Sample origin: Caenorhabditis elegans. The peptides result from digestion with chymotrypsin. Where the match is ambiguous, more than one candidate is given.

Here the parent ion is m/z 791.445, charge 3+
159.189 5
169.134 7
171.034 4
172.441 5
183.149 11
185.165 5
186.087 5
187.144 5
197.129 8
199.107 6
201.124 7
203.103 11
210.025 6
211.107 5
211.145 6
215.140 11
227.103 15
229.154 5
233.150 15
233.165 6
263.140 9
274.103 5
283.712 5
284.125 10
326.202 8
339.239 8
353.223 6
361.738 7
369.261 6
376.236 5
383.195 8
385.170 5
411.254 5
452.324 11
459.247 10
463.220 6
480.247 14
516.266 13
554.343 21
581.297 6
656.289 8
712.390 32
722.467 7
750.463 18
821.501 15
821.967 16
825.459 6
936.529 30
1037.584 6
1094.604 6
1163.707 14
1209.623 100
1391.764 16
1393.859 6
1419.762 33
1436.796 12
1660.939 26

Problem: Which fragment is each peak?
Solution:
- 233.150: y2 +TL
- 459.247: y4 +PE
- 516.266: y5 +G
- 712.390: y7 +PV
- 1163.707: y11
- 1436.796: y14 +TGD
- 369.261: b3 +LVR
- 554.343: b5 +GQ
- 326.202: b6^2 +P
- 750.463: b7 +V
- 821.501: b8 +A
- 411.254: b8^2
- 936.529: b9 +D
- 1037.584: b10 +T
- 1094.604: b11 +G
- 1209.623: b12 +D
- 1419.762: b14 +PI
- 1660.939: b16 +KI
- 215.140: y2-H2O
- 821.967: b16-H2O^2
- 185.165: a2
- 722.467: a7
- 1391.764: a14
- 169.134: internal PV-CO
- 183.149: internal PI-CO
- 186.087: internal GQ
- 197.129: internal PV
- 199.107: internal PE-CO
- 211.145: internal PI
- 227.103: internal PE
- 274.103: internal DTG
- 284.125: internal GPE
- 339.239: internal PIK
- 383.195: internal PVAD
- 385.170: internal GPET
- 452.324: internal PIKI
- 480.247: internal PVGPE
- 581.297: internal PVGPET

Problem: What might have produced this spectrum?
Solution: LVRGQPVADTGDPIKIPVGPETL
Match confidence: 99%

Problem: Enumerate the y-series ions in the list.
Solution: y2, y4, y5, y7, y11 and y14.

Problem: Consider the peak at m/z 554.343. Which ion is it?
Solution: Identity of m/z 554.343: b5 - the first 5 residues (LVRGQ), charge 1+.

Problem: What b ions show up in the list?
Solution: b3, b5, b6, b7, b8, b9, b10, b11, b12, b14 and b16.

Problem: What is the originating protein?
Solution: ATP synthase subunit beta, mitochondrial (atp-2, P46561), residues 128 to 150.